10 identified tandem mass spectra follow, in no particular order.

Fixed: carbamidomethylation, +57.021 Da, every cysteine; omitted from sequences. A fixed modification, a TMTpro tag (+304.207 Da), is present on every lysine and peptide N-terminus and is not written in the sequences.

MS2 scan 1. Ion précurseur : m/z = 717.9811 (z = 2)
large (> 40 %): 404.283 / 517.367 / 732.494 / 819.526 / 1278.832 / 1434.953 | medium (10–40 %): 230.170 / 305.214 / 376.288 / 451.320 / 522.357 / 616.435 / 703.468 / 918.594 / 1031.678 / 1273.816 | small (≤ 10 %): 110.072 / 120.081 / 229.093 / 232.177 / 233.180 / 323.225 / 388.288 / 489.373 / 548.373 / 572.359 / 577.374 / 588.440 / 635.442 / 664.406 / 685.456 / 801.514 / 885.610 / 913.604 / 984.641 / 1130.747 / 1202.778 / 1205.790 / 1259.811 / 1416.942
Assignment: VIVSPLAK (99%)
Fragment assignments: 305.214 cleaved tag, 376.288 a1, 404.283 b1, 451.320 y1, 489.373 a2, 517.367 b2, 522.357 y2, 588.440 a3, 616.435 b3, 635.442 y3, 685.456 b4-H2O, 703.468 b4, 732.494 y4, 801.514 y5-H2O, 819.526 y5, 885.610 a6, 913.604 b6, 918.594 y6, 984.641 b7, 1031.678 y7, 1434.953 p

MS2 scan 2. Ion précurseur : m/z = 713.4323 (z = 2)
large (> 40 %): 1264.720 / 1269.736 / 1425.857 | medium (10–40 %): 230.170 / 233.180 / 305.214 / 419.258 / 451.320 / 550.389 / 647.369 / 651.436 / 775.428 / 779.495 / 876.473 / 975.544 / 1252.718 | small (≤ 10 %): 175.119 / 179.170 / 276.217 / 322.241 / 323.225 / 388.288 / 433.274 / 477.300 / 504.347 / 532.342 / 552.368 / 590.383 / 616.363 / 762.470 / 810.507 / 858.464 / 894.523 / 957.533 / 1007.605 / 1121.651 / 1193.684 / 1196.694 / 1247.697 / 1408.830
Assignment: NLDQTVK (99%)
Fragment assignments: 305.214 cleaved tag, 419.258 b1, 451.320 y1, 504.347 a2, 532.342 b2, 550.389 y2, 647.369 b3, 651.436 y3, 762.470 y4-NH3, 775.428 b4, 779.495 y4, 858.464 b5-H2O, 876.473 b5, 894.523 y5, 957.533 b6-H2O, 975.544 b6, 1007.605 y6, 1425.857 p

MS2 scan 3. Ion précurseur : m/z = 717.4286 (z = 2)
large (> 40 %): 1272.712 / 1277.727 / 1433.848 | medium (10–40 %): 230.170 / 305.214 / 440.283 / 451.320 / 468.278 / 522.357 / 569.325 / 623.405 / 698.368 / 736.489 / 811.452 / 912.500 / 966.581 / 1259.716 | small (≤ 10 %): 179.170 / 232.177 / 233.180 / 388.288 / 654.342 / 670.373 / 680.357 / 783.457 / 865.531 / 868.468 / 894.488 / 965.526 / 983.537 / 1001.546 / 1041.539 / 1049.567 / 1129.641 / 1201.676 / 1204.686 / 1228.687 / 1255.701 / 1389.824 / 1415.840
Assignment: YTEITAK (99%)
Fragment assignments: 305.214 cleaved tag, 440.283 a1, 451.320 y1, 468.278 b1, 522.357 y2, 569.325 b2, 623.405 y3, 670.373 a3, 680.357 b3-H2O, 698.368 b3, 736.489 y4, 783.457 a4, 811.452 b4, 865.531 y5, 894.488 b5-H2O, 912.500 b5, 965.526 b6-H2O, 966.581 y6, 983.537 b6, 1433.848 p

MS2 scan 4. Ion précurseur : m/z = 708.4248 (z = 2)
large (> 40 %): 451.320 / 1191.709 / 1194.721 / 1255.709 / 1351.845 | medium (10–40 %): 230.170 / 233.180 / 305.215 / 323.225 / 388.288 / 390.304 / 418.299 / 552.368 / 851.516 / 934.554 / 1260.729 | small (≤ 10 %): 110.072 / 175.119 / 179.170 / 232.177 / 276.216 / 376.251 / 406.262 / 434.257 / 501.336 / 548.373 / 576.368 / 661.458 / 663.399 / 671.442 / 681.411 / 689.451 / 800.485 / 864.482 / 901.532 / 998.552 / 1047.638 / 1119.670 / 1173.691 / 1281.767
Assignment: LM[Oxidation]GLETK (99%)
Fragment assignments: 305.215 cleaved tag, 390.304 a1, 418.299 b1, 451.320 y1, 501.336 b2-CH4SO, 552.368 y2, 663.399 y3-H2O, 671.442 b4-CH4SO, 681.411 y3, 800.485 b5-CH4SO, 851.516 y5, 864.482 b5, 901.532 b6-CH4SO, 934.554 y6-CH4SO, 998.552 y6

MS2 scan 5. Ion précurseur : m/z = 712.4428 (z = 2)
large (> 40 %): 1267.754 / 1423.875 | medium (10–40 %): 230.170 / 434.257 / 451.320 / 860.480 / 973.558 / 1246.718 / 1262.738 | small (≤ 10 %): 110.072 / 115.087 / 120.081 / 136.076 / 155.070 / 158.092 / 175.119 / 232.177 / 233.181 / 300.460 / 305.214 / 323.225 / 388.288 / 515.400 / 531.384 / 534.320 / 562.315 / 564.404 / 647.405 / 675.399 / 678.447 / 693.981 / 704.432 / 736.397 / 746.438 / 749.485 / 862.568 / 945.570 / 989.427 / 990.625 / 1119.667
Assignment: EQLANLK (99%)
Fragment assignments: 305.214 cleaved tag, 434.257 b1, 451.320 y1, 534.320 a2, 562.315 b2, 564.404 y2, 647.405 a3, 675.399 b3, 678.447 y3, 746.438 b4, 749.485 y4, 860.480 b5, 862.568 y5, 945.570 a6, 973.558 b6, 990.625 y6, 1423.875 p

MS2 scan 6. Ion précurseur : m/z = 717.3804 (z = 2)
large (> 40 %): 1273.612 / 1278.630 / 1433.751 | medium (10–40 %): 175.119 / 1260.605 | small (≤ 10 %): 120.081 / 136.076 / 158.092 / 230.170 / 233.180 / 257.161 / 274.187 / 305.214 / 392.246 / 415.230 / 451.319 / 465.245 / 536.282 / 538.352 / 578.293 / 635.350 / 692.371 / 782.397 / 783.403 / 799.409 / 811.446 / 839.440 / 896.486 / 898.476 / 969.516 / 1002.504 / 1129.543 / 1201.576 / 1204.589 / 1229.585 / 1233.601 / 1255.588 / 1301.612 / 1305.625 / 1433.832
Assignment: CAVGFYGTVR (99%)
Fragment assignments: 120.081 imm(F), 136.076 imm(Y), 158.092 y1-NH3, 175.119 y1, 257.161 y2-NH3, 274.187 y2, 305.214 cleaved tag, 415.230 y4-NH3, 465.245 b1, 536.282 b2, 578.293 y5-NH3, 635.350 b3, 692.371 b4, 799.409 y7, 811.446 a5, 839.440 b5, 898.476 y8, 969.516 y9, 1002.504 b6, 1433.751 p

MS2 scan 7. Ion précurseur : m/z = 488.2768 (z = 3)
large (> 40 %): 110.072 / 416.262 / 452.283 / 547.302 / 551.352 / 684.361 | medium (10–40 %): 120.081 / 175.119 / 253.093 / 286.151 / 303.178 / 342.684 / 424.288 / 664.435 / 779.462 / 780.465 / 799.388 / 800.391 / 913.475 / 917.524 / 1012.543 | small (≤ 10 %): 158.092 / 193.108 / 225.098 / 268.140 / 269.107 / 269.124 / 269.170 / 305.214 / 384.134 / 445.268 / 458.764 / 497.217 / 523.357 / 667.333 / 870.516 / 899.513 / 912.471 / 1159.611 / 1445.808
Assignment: FVLDHMIQR (99%)
Fragment assignments: 110.072 imm(H), 120.081 imm(F), 158.092 y1-NH3, 175.119 y1, 225.098 DH-CO internal, 253.093 DH internal, 269.107 HM internal, 286.151 y2-NH3, 303.178 y2, 305.214 cleaved tag, 342.684 y5(2+), 384.134 DHM internal, 416.262 y3, 424.288 a1, 452.283 b1, 458.764 b5(2+), 497.217 LDHM internal, 523.357 a2, 547.302 y4, 551.352 b2, 664.435 b3, 667.333 y5-NH3, 684.361 y5, 779.462 b4, 799.388 y6, 912.471 y7

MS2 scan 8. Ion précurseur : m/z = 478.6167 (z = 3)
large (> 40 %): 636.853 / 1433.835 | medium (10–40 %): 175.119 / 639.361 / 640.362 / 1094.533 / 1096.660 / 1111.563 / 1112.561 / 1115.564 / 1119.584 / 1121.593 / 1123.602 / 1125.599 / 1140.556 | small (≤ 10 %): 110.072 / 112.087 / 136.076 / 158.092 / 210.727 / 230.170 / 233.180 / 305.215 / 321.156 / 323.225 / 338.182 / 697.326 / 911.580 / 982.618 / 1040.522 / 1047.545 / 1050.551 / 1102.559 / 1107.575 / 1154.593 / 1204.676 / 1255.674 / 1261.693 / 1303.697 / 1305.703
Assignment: KSSANYR (90%)
Fragment assignments: 112.087 imm(R-NH3), 136.076 imm(Y), 158.092 y1-NH3, 175.119 y1, 305.215 cleaved tag, 321.156 y2-NH3, 338.182 y2, 697.326 y6, 911.580 b3, 982.618 b4, 1096.660 b5, 1433.835 p

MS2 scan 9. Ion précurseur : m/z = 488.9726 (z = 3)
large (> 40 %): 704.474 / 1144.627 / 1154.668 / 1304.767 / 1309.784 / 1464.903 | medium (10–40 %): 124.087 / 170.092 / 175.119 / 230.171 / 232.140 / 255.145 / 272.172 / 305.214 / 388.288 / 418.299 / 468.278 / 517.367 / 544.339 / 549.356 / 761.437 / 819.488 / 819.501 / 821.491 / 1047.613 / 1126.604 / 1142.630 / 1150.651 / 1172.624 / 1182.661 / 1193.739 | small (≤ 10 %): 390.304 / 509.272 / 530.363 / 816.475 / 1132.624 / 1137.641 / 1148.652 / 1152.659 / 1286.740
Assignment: LVEDKPR (99%)
Fragment assignments: 175.119 y1, 255.145 y2-NH3, 272.172 y2, 305.214 cleaved tag, 390.304 a1, 418.299 b1, 517.367 b2, 704.474 y3, 761.437 b4, 819.501 y4, 1047.613 y6, 1193.739 b5, 1464.903 p

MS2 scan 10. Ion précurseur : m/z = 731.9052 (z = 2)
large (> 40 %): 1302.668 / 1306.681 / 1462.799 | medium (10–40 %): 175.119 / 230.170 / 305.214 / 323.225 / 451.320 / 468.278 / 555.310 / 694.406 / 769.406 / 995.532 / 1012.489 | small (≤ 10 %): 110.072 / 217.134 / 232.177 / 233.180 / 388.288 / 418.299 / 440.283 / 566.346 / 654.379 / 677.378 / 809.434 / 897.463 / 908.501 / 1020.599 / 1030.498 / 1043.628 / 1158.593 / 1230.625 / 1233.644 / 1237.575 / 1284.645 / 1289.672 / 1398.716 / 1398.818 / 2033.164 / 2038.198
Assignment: YSVDQDK (99%)
Fragment assignments: 305.214 cleaved tag, 440.283 a1, 451.320 y1, 468.278 b1, 555.310 b2, 566.346 y2, 654.379 b3, 677.378 y3-NH3, 694.406 y3, 769.406 b4, 809.434 y4, 897.463 b5, 908.501 y5, 995.532 y6, 1012.489 b6, 1462.799 p

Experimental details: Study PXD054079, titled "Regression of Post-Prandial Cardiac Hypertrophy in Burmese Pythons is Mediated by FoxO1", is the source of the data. The sample was sourced from Python bivittatus. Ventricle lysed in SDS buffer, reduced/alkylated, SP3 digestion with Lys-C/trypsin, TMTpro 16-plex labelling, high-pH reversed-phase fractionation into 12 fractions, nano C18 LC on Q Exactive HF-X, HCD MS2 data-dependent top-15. Digestion enzyme: trypsin. Mass spectrometer used: Q Exactive HF-X. Fragment peaks have been charge-reduced to 1+ wherever their charge could be determined.